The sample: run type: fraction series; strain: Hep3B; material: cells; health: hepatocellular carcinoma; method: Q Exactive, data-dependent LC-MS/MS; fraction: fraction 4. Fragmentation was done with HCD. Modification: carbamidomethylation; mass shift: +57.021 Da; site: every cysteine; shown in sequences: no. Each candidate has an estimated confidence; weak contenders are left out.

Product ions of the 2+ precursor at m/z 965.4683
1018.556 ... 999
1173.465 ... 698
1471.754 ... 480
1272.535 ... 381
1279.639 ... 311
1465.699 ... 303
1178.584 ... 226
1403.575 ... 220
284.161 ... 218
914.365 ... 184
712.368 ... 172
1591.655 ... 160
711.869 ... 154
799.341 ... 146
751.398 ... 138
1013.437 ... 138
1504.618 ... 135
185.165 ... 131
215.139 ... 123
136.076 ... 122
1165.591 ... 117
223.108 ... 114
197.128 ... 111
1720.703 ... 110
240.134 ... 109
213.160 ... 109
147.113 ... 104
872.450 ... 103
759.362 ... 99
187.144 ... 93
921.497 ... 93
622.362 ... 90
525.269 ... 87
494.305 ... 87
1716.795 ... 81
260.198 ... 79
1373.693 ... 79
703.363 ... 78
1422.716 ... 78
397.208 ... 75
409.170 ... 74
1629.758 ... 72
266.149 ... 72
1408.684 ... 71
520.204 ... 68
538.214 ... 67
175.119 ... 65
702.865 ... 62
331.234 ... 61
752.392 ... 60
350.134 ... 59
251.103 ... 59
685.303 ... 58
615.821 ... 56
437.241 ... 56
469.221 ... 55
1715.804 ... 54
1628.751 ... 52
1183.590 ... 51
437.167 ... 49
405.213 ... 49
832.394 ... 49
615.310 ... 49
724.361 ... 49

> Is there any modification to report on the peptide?
No, none.

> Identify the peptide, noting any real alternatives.
1. ITSYGETCPGLEQYAIK (prob. 0.99)

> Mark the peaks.
136.076: immonium Y; 147.113: y1; 187.144: a2; 197.128: b2-H2O; 215.139: b2; 260.198: y2; 284.161: b3-H2O; 331.234: y3; 350.134: internal-YGE; 397.208: internal-PGLE; 409.170: internal-TSYG; 437.167: internal-SYGE; 494.305: y4; 525.269: internal-PGLEQ; 622.362: y5; 724.361: y13-H2O²⁺; 751.398: y6; 921.497: y8; 1018.556: y9; 1178.584: y10; 1279.639: y11; 1408.684: y12; 1465.699: y13; 1628.751: y14; 1629.758: y14 M+1; 1715.804: y15; 1716.795: y15 M+1

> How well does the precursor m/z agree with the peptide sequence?
The mass error is +1.6 ppm, as the calculated m/z is 965.4668.

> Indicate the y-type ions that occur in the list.
y1, y2, y3, y4, y5, y6, y8, y9, y10, y11, y12, y13, y14 and y15.